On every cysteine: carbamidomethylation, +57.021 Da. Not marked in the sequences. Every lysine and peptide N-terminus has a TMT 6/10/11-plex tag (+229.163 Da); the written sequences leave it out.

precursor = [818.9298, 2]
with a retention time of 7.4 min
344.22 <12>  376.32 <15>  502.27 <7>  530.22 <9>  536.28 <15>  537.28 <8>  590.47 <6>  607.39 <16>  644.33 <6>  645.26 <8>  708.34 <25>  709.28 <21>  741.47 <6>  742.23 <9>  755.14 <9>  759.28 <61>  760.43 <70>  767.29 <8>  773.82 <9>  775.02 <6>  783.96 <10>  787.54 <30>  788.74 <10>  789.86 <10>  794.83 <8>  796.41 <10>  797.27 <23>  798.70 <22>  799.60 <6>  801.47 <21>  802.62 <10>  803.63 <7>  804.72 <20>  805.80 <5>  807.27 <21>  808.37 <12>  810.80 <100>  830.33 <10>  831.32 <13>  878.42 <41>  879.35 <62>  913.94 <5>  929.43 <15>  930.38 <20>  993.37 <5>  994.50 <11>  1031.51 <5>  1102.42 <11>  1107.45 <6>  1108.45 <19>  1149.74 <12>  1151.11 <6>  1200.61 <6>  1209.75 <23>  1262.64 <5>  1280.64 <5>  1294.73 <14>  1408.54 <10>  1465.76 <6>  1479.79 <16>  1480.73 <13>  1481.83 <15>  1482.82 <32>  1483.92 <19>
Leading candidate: NWNDAVTACK 0.99
Chemical formula: C65[13C]8H115N17[15N]2O21S
Bonds covered: 9 of 9
From protein: CD209 antigen-like protein B (Cd209b, Q8CJ91)
Observed mass: 1635.845 Da
Peak assignments:
ion	m/z
b1	344.22
y1	376.32
a2	502.27
b2	530.22
y2	536.28
y3	607.39
b3	644.33
y4	708.34
b4-H2O	741.47
b4-NH3	742.23
b4	759.28
y5	807.27
y5 13C	808.37
prec-NH3++	810.80
b5	830.33
y6	878.42
b6	929.43
y7	993.37
y8	1107.45

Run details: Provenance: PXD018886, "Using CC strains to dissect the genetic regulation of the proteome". In terms of species, the sample is from Mus musculus. Liver lysed in urea/EPPS, reduced, alkylated, Lys-C/trypsin digested, TMT11plex labelled with pooled reference channel, basic pH reversed-phase fractionation (12 of 24 fractions), nanoLC on Accucore C18, Orbitrap Fusion Lumos SPS-MS3. Experimental condition: material: liver; strain: Collaborative Cross inbred strains (mixed); mixed: 10 Collaborative Cross mice of both sexes plus pooled reference channel. The proteins were cleaved with trypsin. MS instrument: Orbitrap Fusion Lumos | fragmentation: CID. Expect fragment mass errors of up to 0.5 m/z.